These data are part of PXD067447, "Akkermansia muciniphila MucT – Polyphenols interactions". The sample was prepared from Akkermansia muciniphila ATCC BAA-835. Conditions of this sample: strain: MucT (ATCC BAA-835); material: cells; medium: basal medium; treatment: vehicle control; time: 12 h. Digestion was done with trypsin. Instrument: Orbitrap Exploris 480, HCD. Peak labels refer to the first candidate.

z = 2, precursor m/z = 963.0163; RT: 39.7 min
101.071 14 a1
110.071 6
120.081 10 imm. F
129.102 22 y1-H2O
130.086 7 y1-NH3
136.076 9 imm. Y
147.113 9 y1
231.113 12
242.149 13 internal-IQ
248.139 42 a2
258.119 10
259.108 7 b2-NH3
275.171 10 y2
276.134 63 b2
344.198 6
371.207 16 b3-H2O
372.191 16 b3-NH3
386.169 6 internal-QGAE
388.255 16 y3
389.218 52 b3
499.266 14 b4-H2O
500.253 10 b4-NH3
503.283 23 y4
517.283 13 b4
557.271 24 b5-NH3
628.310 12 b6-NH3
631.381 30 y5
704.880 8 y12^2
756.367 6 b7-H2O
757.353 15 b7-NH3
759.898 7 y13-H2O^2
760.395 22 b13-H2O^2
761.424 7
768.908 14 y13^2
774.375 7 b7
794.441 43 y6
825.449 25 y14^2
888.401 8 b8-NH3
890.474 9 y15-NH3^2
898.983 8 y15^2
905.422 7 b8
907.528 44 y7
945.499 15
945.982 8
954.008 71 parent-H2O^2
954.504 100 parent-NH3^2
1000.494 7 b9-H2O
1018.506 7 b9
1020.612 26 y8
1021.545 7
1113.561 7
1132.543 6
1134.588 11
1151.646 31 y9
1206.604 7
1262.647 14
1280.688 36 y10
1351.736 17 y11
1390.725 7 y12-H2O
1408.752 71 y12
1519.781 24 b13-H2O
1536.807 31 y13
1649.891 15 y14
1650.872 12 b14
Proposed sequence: QFIQGAEMILYKDLQK (prob. 99%)
Modified residues: none | Chemical formula: C88H141N21O25S | Explained intensity: 91% | Species: Akkermansia muciniphila | Neutral mass: 1924.018 Da | Residues whose order the peaks leave open: none